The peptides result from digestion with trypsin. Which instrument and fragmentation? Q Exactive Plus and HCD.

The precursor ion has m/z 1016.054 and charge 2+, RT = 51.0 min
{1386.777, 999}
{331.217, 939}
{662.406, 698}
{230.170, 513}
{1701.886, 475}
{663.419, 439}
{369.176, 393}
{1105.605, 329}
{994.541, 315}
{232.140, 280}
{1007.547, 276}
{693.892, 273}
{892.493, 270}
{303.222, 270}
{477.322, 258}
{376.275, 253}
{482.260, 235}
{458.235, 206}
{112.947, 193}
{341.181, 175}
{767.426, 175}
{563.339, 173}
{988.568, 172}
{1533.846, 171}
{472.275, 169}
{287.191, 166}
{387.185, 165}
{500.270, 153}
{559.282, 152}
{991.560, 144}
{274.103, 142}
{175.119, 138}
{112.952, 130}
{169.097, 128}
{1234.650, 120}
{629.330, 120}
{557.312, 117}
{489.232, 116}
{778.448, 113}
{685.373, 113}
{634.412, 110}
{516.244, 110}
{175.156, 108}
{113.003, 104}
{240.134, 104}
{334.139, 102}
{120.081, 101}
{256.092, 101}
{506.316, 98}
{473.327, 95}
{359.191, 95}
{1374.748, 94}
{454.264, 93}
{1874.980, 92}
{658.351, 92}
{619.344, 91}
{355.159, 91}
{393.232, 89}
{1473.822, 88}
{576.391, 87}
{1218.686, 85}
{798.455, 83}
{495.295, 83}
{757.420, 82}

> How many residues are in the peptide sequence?
Residues: 16.

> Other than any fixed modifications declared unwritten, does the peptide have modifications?
Yes, modified as follows: a TMT 6/10/11-plex tag on the N-terminus.

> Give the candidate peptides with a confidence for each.
[+229.1629]-TPEQLYEALVVTPEGR
Confidence: high, 99%

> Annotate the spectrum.
* 175.119 = y1
* 232.140 = y2
* 458.235 = y4
* 559.282 = y5
* 658.351 = y6
* 757.420 = y7
* 331.217 = b1
* 557.312 = b3
* 685.373 = b4
* 798.455 = b5
* 303.222 = a1
* 355.159 = internal-PEQ
* 230.170 = cleaved tag

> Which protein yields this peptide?
Efflux RND transporter permease subunit (E8L03_08480, A0ABX6NFZ6), residues 778 to 793; it is shared, with other genes numbering 1.